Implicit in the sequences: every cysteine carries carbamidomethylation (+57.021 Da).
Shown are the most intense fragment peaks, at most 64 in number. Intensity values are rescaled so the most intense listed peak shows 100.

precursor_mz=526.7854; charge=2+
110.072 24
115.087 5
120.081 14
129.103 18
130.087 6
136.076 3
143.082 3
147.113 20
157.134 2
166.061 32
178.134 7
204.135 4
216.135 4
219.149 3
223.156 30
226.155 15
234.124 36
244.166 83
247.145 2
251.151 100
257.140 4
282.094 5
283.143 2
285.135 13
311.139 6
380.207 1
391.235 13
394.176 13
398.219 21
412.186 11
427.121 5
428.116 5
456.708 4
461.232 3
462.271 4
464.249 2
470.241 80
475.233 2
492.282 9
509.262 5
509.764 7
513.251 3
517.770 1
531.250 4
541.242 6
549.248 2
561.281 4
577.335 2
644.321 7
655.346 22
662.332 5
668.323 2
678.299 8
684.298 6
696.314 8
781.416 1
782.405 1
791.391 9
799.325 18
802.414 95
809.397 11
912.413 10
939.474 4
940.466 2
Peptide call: LHFYTFPK [near certain, 99%]
Molecular formula: C54H73N11O11; Precursor error: +6.8 ppm; Intensity explained: 76%; Cleavages seen: 7 of 7; Organism: Homo sapiens; Measured neutral mass: 1051.556 Da; Residues the ladder does not order: none
What each peak is:
immonium H: 110.07
immonium F: 120.08
y1-H2O: 129.10
y1-NH3: 130.09
immonium Y: 136.08
y1: 147.11
a2: 223.16
y2-H2O: 226.16
y2: 244.17
b2: 251.15
int. HF-CO: 257.14
int. FY-CO: 283.14
int. HF: 285.14
int. FY: 311.14
b3-H2O: 380.21
y3: 391.24
int. FYT-H2O: 394.18
b3: 398.22
int. FYT: 412.19
y7-H2O^2: 461.23
y7^2: 470.24
y4: 492.28
int. HFYT: 549.25
b4: 561.28
b5-H2O: 644.32
y5: 655.35
b5: 662.33
b6-H2O: 791.39
y6: 802.41
b6: 809.40
y7: 939.47

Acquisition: The sample derives from Homo sapiens. Tandem mass spectra were obtained by HCD.